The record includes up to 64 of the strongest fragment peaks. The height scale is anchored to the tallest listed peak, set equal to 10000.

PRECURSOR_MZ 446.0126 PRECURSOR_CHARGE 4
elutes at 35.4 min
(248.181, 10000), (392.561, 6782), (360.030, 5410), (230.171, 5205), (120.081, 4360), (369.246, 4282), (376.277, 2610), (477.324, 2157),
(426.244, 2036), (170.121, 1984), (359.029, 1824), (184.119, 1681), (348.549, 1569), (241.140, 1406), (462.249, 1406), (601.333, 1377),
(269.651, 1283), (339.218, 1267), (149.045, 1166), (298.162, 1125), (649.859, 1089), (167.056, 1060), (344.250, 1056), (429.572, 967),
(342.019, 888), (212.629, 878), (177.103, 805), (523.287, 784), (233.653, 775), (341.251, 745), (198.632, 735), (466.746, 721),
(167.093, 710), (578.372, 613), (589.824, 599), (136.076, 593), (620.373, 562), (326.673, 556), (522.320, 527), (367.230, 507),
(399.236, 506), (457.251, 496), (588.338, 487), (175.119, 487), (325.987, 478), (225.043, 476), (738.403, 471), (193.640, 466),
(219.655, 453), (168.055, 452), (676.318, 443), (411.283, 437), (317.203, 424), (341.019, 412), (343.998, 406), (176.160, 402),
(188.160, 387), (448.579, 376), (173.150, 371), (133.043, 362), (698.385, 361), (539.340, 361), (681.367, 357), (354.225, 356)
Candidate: (+229.16)-RPPGVLH(+57.02)C(+57.02)TTK(+229.16)
Conf.: 0.90
Mods: a TMT 6/10/11-plex tag on the N-terminus, carbamidomethylation on H7, carbamidomethylation on C8 and a TMT 6/10/11-plex tag on K11
Calculated mass: 1780.0184 Da
Bonds covered: 9 of 10
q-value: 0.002
Protein: 2',3'-cyclic-nucleotide 3'-phosphodiesterase (Cnp, P16330)
Order taken from the database: G4-V5
Identified fragments: 376.277 is y1; 477.324 is y2; 578.372 is y3; 738.403 is y4; 466.746 is y5(2+); 523.287 is y6(2+); 601.333 is y8(2+); 649.859 is y9(2+); 698.385 is y10(2+); 193.640 is b1(2+); 522.320 is b7(2+); 348.549 is b7(3+); 233.653 is b2-17(2+); 620.373 is b4-17; 133.043 is imm C(cam); 230.171 is whole tag

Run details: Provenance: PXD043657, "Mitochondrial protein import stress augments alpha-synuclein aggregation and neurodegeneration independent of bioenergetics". Species of origin: Mus musculus. Sample details: material: spinal cord, Triton X-100 insoluble fraction; extract: 0.5% Triton X-100 insoluble fraction. The digesting enzyme was trypsin. Spectra were acquired on Orbitrap Fusion Lumos.